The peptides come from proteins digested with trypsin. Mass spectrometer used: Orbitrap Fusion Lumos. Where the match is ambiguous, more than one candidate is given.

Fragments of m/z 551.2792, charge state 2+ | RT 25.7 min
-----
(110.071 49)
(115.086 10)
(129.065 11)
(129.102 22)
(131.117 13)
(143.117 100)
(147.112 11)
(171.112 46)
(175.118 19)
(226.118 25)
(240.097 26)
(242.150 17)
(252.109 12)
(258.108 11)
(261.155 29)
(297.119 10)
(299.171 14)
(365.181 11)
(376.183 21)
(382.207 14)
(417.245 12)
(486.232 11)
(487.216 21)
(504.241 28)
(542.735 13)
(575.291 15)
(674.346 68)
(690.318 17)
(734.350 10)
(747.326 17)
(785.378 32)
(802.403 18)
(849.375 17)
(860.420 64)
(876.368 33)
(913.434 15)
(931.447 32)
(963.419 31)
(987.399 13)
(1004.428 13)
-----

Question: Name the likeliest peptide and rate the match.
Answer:
- GLEQGIQDNK: very high, 99%

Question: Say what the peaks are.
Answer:
- y1, 147.112
- y2, 261.155
- y3, 376.183
- y4, 504.241
- y6, 674.346
- y7, 802.403
- y8, 931.447
- b2, 171.112
- y1-H2O, 129.102
- y4-H2O, 486.232
- y4-NH3, 487.216
- y7-NH3, 785.378
- y8-H2O, 913.434
- a2, 143.117
- internal-EQ-H2O, 240.097
- internal-IQ, 242.150
- internal-EQ, 258.108
- internal-QGI, 299.171
Probably co-isolated: HNDMADLER/2 at m/z 550.74, with y1 175.118, b2 252.109, y3 417.245, y6 734.350, y7 849.375, y8 963.419